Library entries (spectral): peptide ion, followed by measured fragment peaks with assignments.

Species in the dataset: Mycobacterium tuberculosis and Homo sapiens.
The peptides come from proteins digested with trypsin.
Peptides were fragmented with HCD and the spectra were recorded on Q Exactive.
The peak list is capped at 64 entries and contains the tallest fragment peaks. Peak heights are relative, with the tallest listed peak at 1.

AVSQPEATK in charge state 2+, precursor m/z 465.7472
101.071=0.046 imm Q;105.066=0.126;
109.131=0.017;110.071=0.341;
112.087=0.021;120.147=0.022;
125.664=0.035;125.692=0.021;
129.102=0.421 y(1)-H2O;130.086=0.089 y(1)-NH3;
133.043=0.026;136.075=0.112;
141.065=0.036;143.117=1.000 a(2);
147.112=0.156 y(1);154.085=0.019;
167.092=0.023;171.112=0.308 b(2);
173.092=0.029 internal AT;175.118=0.137;
181.060=0.041;195.087=0.090;
199.107=0.077 internal PE-CO;212.102=0.031;
216.097=0.176 internal SQ;227.101=0.197 internal PE;
241.808=0.024;244.127=0.027;
248.160=0.080 y(2);276.144=0.033;
278.112=0.025;298.138=0.256 internal PEA;
319.197=0.212 y(3);322.711=0.020;
325.146=0.023;381.176=0.047;
398.755=0.047;399.186=0.127 internal PEAT;
430.540=0.027;448.237=0.027 y(4);
474.831=0.023;502.628=0.041;
502.697=0.034;504.560=0.035;
504.619=0.064;504.677=0.067;
504.739=0.030;527.284=0.046 y(5)-H2O;
537.103=0.024;545.291=0.769 y(5);
571.259=0.094;656.326=0.084 y(6)-NH3;
760.380=0.327 y(7)
P(correct): 0.99